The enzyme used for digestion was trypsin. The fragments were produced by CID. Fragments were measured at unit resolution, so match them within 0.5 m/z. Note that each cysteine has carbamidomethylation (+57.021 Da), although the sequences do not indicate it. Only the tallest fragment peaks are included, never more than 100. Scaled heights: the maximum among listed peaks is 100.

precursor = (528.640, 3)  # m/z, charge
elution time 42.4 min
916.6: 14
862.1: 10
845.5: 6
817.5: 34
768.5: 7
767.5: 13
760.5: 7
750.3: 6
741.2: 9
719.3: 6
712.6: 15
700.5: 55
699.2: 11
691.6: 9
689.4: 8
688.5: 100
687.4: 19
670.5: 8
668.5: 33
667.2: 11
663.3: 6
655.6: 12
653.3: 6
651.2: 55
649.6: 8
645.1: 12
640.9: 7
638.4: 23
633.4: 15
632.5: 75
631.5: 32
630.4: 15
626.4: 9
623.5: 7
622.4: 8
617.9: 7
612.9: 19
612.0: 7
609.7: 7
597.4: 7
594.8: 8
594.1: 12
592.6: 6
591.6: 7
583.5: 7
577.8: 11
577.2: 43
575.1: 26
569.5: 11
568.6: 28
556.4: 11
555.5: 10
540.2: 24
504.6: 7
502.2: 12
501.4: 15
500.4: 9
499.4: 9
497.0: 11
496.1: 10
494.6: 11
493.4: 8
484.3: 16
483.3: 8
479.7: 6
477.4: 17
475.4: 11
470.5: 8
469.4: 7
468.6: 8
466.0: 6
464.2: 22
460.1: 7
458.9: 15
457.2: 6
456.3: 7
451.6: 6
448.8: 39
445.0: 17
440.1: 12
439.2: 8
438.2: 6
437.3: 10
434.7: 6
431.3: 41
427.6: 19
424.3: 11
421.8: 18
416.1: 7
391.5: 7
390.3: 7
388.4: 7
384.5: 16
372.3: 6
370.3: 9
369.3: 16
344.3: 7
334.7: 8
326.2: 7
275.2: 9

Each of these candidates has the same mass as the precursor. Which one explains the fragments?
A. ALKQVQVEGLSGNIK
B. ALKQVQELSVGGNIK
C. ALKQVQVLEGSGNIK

A, ALKQVQVEGLSGNIK. Looking at matched b and y ions, we get 18 for A, 11 for B and 14 for C.

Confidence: 99%
Annotated peaks:
384.5,b7^2
424.3,b4-NH3
431.3,y4
448.8,b8^2
458.9,y9^2
477.4,b9^2
577.2,b11^2
631.5,y6
668.5,b6
688.5,y7
689.4,y7 iso1
700.5,y13^2
767.5,b7
768.5,b7 iso1
817.5,y8
916.6,y9